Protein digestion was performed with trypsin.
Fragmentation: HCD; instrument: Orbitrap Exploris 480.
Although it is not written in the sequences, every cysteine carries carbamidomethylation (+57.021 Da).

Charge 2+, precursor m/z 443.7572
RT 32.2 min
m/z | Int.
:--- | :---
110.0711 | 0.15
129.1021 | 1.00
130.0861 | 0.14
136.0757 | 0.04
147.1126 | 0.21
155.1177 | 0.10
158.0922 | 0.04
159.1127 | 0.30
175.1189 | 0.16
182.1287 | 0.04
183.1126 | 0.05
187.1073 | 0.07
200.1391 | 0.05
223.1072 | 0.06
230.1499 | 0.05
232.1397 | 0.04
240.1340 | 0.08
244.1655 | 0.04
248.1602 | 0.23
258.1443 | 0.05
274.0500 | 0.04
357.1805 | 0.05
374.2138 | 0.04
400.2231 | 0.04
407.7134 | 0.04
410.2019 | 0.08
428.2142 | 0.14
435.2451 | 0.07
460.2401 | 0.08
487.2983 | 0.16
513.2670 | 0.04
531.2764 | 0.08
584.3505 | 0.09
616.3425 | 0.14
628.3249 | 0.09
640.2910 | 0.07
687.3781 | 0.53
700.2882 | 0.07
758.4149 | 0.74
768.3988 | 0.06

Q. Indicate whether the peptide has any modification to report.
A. No, none.

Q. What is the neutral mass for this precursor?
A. The value is 885.500 Da, the product of (m/z − 1.00728) and 2.

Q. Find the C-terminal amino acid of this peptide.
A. R = arginine.

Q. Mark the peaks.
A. 175.1189 = y1 +R, 374.2138 = y3 +QA, 487.2983 = y4 +L, 616.3425 = y5 +E, 687.3781 = y6 +A, 758.4149 = y7 +A, 200.1391 = b2 +KA, 400.2231 = b4 +AE, 158.0922 = y1-NH3, 182.1287 = b2-H2O, 183.1126 = b2-NH3, 435.2451 = precursor-NH3^2+

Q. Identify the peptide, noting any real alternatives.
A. KAAELQAR
Confidence: 0.99